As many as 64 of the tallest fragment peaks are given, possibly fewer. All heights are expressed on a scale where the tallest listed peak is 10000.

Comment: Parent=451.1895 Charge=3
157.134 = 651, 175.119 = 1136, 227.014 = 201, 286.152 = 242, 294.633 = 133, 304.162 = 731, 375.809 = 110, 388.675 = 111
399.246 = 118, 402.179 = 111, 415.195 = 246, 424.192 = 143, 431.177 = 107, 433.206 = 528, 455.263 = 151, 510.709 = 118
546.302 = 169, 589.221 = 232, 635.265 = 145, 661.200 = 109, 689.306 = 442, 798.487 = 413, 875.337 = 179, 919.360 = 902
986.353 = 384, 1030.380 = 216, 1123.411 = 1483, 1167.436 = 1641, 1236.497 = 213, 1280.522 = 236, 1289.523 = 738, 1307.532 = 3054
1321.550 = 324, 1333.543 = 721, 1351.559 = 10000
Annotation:
ion	m/z
y1 +R	175.119
y2 +E	304.162
y3 +E	433.206
y9	1030.380
y10 +H	1167.436
y11 +L	1280.522
b9	919.360
b11^2+ +EE	589.221
y2-H2O	286.152
y3-H2O	415.195
a2	157.134
p	1351.559
Proposed peptide: ALHGAQTSDEER with a calcium ion in place of two protons (+37.947 Da) (unlocalised), probability 0.90
Species: Mus musculus | Measured neutral mass: 1350.547 Da

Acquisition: The sample is from Mus musculus. The sample: material: RNA pull-down eluate from differentiated neuronal cell lysate; extract: desthiobiotinylated RNA affinity purification. Enzyme: trypsin. Instrument | Q Exactive HF. These are deconvoluted peaks, so an ion of higher charge, the precursor included, can appear at its 1+ m/z.